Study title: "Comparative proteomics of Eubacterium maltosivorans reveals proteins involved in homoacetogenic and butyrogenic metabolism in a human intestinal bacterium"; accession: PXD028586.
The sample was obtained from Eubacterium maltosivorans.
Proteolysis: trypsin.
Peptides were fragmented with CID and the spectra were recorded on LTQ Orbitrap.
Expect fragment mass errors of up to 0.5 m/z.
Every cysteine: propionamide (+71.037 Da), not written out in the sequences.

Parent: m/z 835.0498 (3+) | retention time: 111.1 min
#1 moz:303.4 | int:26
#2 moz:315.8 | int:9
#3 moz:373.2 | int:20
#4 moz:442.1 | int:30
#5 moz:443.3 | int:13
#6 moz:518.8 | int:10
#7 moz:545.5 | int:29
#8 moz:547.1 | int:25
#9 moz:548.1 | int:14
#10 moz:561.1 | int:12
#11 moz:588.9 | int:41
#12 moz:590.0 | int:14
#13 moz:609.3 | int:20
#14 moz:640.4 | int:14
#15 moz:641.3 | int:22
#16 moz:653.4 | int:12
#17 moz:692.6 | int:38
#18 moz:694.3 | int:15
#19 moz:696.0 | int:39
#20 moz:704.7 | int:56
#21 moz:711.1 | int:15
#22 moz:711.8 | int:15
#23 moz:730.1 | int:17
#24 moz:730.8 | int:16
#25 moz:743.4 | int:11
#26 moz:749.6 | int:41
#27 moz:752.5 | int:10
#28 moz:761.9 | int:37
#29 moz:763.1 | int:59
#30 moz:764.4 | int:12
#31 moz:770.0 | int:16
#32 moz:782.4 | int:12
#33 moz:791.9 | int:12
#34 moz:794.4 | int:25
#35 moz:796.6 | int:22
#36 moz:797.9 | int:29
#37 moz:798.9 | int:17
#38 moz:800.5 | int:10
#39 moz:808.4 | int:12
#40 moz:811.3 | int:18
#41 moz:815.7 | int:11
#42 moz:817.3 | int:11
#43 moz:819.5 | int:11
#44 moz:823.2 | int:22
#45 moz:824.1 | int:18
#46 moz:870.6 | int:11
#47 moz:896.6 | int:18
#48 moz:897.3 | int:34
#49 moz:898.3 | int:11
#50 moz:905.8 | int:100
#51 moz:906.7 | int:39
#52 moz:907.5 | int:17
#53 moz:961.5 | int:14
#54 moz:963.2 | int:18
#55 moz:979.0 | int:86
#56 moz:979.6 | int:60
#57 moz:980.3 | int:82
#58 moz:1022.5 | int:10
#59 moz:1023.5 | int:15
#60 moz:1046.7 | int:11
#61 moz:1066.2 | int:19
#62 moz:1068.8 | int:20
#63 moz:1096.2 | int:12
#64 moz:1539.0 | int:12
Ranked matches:
1) (pyro)-QFGGCFESADQKEGMAAFLEKR - high, 99%
Modified residues: cyclisation to pyroglutamate on the N-terminus | Calculated mass: 2502.1308 Da | Precursor mass error: -1.3 ppm | Share of listed intensity explained: 50% | Taxon: Eubacterium maltosivorans | Neutral mass: 2502.128 Da | Order not fixed by the main ion series: Q1-G3, K12-E13, M15-A16, L19-E20, K21-R22
Peaks accounted for:
#1 moz:303.4 | int:26 | ann:y2
#2 moz:315.8 | int:9 | ann:none
#3 moz:373.2 | int:20 | ann:b4
#4 moz:442.1 | int:30 | ann:none
#5 moz:443.3 | int:13 | ann:none
#6 moz:518.8 | int:10 | ann:none
#7 moz:545.5 | int:29 | ann:y4
#8 moz:547.1 | int:25 | ann:b5
#9 moz:548.1 | int:14 | ann:none
#10 moz:561.1 | int:12 | ann:y15^3+
#11 moz:588.9 | int:41 | ann:none
#12 moz:590.0 | int:14 | ann:none
#13 moz:609.3 | int:20 | ann:none
#14 moz:640.4 | int:14 | ann:y11^2+
#15 moz:641.3 | int:22 | ann:none
#16 moz:653.4 | int:12 | ann:y17^3+
#17 moz:692.6 | int:38 | ann:y5
#18 moz:694.3 | int:15 | ann:b6
#19 moz:696.0 | int:39 | ann:none
#20 moz:704.7 | int:56 | ann:y12^2+
#21 moz:711.1 | int:15 | ann:y18^3+
#22 moz:711.8 | int:15 | ann:none
#23 moz:730.1 | int:17 | ann:y19^3+
#24 moz:730.8 | int:16 | ann:none
#25 moz:743.4 | int:11 | ann:none
#26 moz:749.6 | int:41 | ann:none
#27 moz:752.5 | int:10 | ann:none
#28 moz:761.9 | int:37 | ann:y13^2+
#29 moz:763.1 | int:59 | ann:y6
#30 moz:764.4 | int:12 | ann:none
#31 moz:770.0 | int:16 | ann:b14^2+
#32 moz:782.4 | int:12 | ann:none
#33 moz:791.9 | int:12 | ann:none
#34 moz:794.4 | int:25 | ann:none
#35 moz:796.6 | int:22 | ann:none
#36 moz:797.9 | int:29 | ann:y14^2+
#37 moz:798.9 | int:17 | ann:none
#38 moz:800.5 | int:10 | ann:none
#39 moz:808.4 | int:12 | ann:none
#40 moz:811.3 | int:18 | ann:none
#41 moz:815.7 | int:11 | ann:none
#42 moz:817.3 | int:11 | ann:none
#43 moz:819.5 | int:11 | ann:none
#44 moz:823.2 | int:22 | ann:b7
#45 moz:824.1 | int:18 | ann:none
#46 moz:870.6 | int:11 | ann:none
#47 moz:896.6 | int:18 | ann:y16-H2O^2+
#48 moz:897.3 | int:34 | ann:none
#49 moz:898.3 | int:11 | ann:none
#50 moz:905.8 | int:100 | ann:y16^2+
#51 moz:906.7 | int:39 | ann:none
#52 moz:907.5 | int:17 | ann:none
#53 moz:961.5 | int:14 | ann:none
#54 moz:963.2 | int:18 | ann:none
#55 moz:979.0 | int:86 | ann:y17^2+
#56 moz:979.6 | int:60 | ann:none
#57 moz:980.3 | int:82 | ann:b18^2+
#58 moz:1022.5 | int:10 | ann:y9
#59 moz:1023.5 | int:15 | ann:none
#60 moz:1046.7 | int:11 | ann:none
#61 moz:1066.2 | int:19 | ann:y18^2+
#62 moz:1068.8 | int:20 | ann:none
#63 moz:1096.2 | int:12 | ann:none
#64 moz:1539.0 | int:12 | ann:none